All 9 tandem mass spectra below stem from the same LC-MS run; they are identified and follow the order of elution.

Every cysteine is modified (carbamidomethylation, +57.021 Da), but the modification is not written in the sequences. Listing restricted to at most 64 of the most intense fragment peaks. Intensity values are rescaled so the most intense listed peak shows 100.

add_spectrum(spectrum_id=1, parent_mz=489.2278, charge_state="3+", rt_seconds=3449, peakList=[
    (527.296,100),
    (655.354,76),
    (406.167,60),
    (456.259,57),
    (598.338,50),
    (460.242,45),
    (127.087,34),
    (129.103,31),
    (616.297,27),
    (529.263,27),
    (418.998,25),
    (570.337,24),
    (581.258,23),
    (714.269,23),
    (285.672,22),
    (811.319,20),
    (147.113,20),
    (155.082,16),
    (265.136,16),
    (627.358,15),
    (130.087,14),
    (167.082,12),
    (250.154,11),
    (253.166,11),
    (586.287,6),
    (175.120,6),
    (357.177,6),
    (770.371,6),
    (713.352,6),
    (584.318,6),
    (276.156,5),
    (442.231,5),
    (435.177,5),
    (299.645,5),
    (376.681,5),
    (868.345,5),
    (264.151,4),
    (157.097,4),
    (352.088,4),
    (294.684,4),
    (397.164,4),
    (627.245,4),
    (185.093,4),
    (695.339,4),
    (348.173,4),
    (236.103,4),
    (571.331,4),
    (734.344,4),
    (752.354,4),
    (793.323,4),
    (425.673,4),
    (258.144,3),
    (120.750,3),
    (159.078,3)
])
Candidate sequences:
- IRADAAGPSS(+79.97)PSEK (firm, 98%)
PTMs: phosphorylation on S10
Elemental formula: C57H97N18O25P
Bond coverage: 9 of 13
Measured neutral mass: 1464.662 Da
Order not fixed by the main ion series: I1-D4, P11-S12
Assignments: [(127.09, "b2-NH3++"), (129.10, "y1-H2O"), (130.09, "y1-NH3"), (147.11, "y1"), (155.08, "int(GP)"), (157.10, "int(PS-CO)"), (167.08, "int(PS-H2O)"), (185.09, "int(PS)"), (253.17, "b2-NH3"), (258.14, "y2-H2O"), (264.15, "b5++"), (265.14, "y5-H3PO4++"), (276.16, "y2"), (357.18, "y7-H3PO4++"), (397.16, "y7-H2O++"), (406.17, "y7++"), (425.67, "y8-H2O++"), (442.23, "y4-H2O"), (456.26, "b4"), (460.24, "y4"), (527.30, "b5"), (529.26, "y5-H3PO4"), (570.34, "a6"), (598.34, "b6"), (616.30, "y6-H3PO4"), (627.25, "y5"), (627.36, "a7"), (655.35, "b7"), (713.35, "y7-H3PO4"), (714.27, "y6"), (770.37, "y8-H3PO4"), (793.32, "y7-H2O"), (811.32, "y7"), (868.35, "y8")]

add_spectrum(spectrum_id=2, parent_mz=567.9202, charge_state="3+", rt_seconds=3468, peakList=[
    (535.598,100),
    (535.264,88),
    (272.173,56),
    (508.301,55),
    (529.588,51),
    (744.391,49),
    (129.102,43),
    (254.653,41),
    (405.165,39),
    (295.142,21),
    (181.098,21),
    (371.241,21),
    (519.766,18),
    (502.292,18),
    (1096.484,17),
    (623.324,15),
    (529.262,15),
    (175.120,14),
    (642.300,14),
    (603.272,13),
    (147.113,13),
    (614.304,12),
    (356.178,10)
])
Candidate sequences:
- NNRQENGS(+79.97)VDHVPR (good, 90%)
PTMs: phosphorylation on S8
Elemental formula: C64H105N26O27P
Bond coverage: 6 of 13
Measured neutral mass: 1700.739 Da
Order not fixed by the main ion series: N1-E5, N6-V9
Assignments: [(175.12, "y1"), (254.65, "y4++"), (272.17, "y2"), (371.24, "y3"), (508.30, "y4"), (535.26, "precursor-H3PO4+++"), (535.60, "precursor-H3PO4+++ iso1"), (614.30, "a5"), (623.32, "y5"), (642.30, "b5"), (1096.48, "b10-H3PO4")]

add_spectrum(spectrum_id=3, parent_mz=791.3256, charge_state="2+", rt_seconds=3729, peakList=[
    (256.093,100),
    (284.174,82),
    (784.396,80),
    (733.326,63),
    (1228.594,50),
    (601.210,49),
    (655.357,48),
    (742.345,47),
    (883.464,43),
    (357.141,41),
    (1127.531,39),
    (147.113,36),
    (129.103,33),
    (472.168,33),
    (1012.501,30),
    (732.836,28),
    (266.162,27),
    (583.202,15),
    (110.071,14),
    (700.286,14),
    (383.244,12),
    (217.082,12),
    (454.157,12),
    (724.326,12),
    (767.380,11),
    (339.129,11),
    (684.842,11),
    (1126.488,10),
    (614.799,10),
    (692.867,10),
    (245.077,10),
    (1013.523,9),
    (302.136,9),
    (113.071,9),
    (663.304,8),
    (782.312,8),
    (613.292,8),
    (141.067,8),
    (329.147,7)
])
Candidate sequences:
- S(+79.97)ADTDEVESNAVHK (firm, 98%)
PTMs: phosphorylation on S1
Elemental formula: C60H97N18O30P
Bond coverage: 9 of 13
Measured neutral mass: 1580.637 Da
Order not fixed by the main ion series: S1-D3, S9-A11
Assignments: [(110.07, "immonium H"), (129.10, "y1-H2O"), (141.07, "b2-H3PO4"), (147.11, "y1"), (217.08, "int(DT)"), (245.08, "int(DE)"), (256.09, "b3-H3PO4"), (266.16, "y2-H2O"), (284.17, "y2"), (357.14, "b4-H3PO4"), (383.24, "y3"), (472.17, "b5-H3PO4"), (601.21, "b6-H3PO4"), (614.80, "y11++"), (655.36, "y6"), (663.30, "y12-H2O++"), (700.29, "b7-H3PO4"), (742.35, "precursor-H3PO4++"), (767.38, "y7-NH3"), (782.31, "precursor-H2O++"), (784.40, "y7"), (883.46, "y8"), (1012.50, "y9"), (1127.53, "y10"), (1228.59, "y11")]

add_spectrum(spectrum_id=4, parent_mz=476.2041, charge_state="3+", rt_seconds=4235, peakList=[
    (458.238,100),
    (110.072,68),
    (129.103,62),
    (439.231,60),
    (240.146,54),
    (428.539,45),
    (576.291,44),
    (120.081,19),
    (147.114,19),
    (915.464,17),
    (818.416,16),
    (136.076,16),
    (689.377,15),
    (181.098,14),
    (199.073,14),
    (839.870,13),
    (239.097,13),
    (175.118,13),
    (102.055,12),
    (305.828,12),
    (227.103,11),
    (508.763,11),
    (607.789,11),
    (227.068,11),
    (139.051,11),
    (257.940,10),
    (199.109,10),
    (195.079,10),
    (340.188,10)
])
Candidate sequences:
- NS(+79.97)ETPELHYTR (good, 95%)
PTMs: phosphorylation on S2
Elemental formula: C57H88N17O24P
Bond coverage: 7 of 10
Measured neutral mass: 1425.590 Da
Order not fixed by the main ion series: N1-E3, Y9-T10
Assignments: [(102.06, "immonium E"), (110.07, "immonium H"), (136.08, "immonium Y"), (175.12, "y1"), (181.10, "int(TP-H2O)"), (199.11, "int(TP)"), (227.10, "int(PE)"), (340.19, "int(PEL)"), (439.23, "y3"), (458.24, "y7++"), (508.76, "y8++"), (576.29, "y4"), (607.79, "y10-H3PO4++"), (689.38, "y5"), (818.42, "y6"), (915.46, "y7")]

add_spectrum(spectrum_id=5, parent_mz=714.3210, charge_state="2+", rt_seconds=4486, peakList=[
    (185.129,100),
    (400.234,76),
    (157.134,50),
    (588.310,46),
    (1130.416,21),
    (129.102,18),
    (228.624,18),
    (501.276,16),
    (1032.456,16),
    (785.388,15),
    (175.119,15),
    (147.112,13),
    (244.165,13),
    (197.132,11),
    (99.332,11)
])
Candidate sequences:
- ALLSCS(+79.97)GASTPQR (good, 95%)
PTMs: phosphorylation on S6
Elemental formula: C54H95N18O23PS
Bond coverage: 6 of 12
Measured neutral mass: 1426.627 Da
Order not fixed by the main ion series: A1-L2, S4-A8, P11-Q12
Assignments: [(157.13, "a2"), (175.12, "y1"), (185.13, "b2"), (400.23, "y3"), (501.28, "y4"), (588.31, "y5"), (785.39, "y8-H3PO4"), (1032.46, "y10-H3PO4"), (1130.42, "y10")]

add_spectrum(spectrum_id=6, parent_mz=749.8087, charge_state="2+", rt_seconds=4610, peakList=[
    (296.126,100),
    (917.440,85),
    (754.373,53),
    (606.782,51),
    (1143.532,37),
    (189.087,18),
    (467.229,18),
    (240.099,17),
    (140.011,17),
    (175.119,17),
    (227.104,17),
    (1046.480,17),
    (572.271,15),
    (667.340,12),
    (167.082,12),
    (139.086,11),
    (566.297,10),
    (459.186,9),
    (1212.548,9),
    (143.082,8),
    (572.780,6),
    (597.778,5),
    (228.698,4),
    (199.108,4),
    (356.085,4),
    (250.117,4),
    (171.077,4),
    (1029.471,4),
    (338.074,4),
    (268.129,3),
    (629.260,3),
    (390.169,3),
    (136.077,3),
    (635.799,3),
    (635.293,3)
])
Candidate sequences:
- STS(+79.97)PEYSTVYER (firm, 99%)
PTMs: phosphorylation on S3
Elemental formula: C61H92N15O27P
Bond coverage: 9 of 11
Measured neutral mass: 1497.603 Da
Order not fixed by the main ion series: S1-T2, Y10-E11
Assignments: [(136.08, "immonium Y"), (171.08, "b2-H2O"), (175.12, "y1"), (189.09, "b2"), (199.11, "int(PE-CO)"), (227.10, "int(PE)"), (338.07, "b3-H2O"), (356.09, "b3"), (390.17, "int(PEY)"), (467.23, "y3"), (566.30, "y4"), (572.27, "y9++"), (606.78, "y10-H3PO4++"), (667.34, "y5"), (754.37, "y6"), (917.44, "y7"), (1046.48, "y8"), (1143.53, "y9"), (1212.55, "y10-H3PO4")]

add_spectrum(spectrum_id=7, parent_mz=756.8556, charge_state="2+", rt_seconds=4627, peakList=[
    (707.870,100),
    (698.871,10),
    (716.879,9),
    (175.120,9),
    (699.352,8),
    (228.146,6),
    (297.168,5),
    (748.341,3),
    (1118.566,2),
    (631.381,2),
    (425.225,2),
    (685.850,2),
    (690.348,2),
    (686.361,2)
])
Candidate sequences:
- RAS(+79.97)QETEETLLR (good, 90%)
PTMs: phosphorylation on S3
Elemental formula: C58H102N19O26P
Bond coverage: 4 of 11
Measured neutral mass: 1511.697 Da
Order not fixed by the main ion series: R1-A2, Q4-E7, E8-L11
Assignments: [(175.12, "y1"), (228.15, "b2"), (297.17, "b3-H3PO4"), (425.23, "b4-H3PO4"), (631.38, "y5"), (707.87, "precursor-H3PO4++"), (748.34, "precursor-NH3++"), (1118.57, "y9")]

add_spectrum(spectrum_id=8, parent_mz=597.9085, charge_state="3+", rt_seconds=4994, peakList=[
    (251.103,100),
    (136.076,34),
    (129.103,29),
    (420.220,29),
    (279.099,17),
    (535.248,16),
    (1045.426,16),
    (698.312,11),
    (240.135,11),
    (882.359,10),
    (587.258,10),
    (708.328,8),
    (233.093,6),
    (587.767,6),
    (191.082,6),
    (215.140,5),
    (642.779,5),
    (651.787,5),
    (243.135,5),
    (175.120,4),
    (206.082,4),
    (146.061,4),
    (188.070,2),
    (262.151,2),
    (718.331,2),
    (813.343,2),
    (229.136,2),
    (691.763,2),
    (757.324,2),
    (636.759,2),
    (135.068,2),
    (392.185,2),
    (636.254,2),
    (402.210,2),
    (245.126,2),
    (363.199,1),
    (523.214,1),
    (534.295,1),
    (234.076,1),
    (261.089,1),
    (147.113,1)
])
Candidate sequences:
- DYLEKYS(+79.97)DYDGTSR (firm, 99%)
PTMs: phosphorylation on S7
Elemental formula: C74H107N18O32P
Bond coverage: 10 of 13
Measured neutral mass: 1790.704 Da
Order not fixed by the main ion series: D1-Y2, K5-S7
Assignments: [(136.08, "immonium Y"), (175.12, "y1"), (215.14, "int(LE-CO)"), (243.14, "int(LE)"), (245.13, "y2-NH3"), (251.10, "a2"), (261.09, "b2-H2O"), (262.15, "y2"), (279.10, "b2"), (363.20, "y3"), (392.19, "b3"), (402.21, "y4-H2O"), (420.22, "y4"), (523.21, "y9-H3PO4++"), (534.30, "int(YLEK)"), (535.25, "y5"), (587.26, "y10-H3PO4++"), (636.25, "y10++"), (636.76, "y10++ iso1"), (651.79, "y11-H3PO4++"), (691.76, "y11-H2O++"), (698.31, "y6"), (708.33, "y12-H3PO4++"), (757.32, "y12++"), (813.34, "y7"), (882.36, "y8-H3PO4"), (1045.43, "y9-H3PO4")]

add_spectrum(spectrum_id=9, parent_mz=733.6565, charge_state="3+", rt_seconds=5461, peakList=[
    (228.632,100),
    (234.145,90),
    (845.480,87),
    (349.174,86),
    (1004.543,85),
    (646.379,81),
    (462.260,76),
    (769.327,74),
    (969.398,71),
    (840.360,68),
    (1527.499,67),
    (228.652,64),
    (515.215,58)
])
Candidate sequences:
- REGGDGAS(+79.97)GAEEGTAQALLDSK (good, 90%)
PTMs: phosphorylation on S8
Elemental formula: C84H140N27O40P
Bond coverage: 6 of 21
Measured neutral mass: 2197.948 Da
Order not fixed by the main ion series: R1-D5, G6-T14, A15-Q16, A17-L18, S21-K22
Assignments: [(234.15, "y2"), (349.17, "y3"), (462.26, "y4"), (515.22, "b5"), (646.38, "y6"), (769.33, "b9-H3PO4"), (840.36, "b10-H3PO4"), (845.48, "y8"), (969.40, "b11-H3PO4")]

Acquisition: The biological material was derived from Caenorhabditis elegans. Conditions of this sample: material: whole animals, neuronal proteins labelled by TurboID; genotype: pan-neuronal pkc-1(A160E) gain of function; pan-neuronal TurboID; time: young adult; extract: streptavidin-enriched proteins, phosphopeptides. Protease used: trypsin. Precursors were fragmented using HCD; instrument: Q Exactive HF.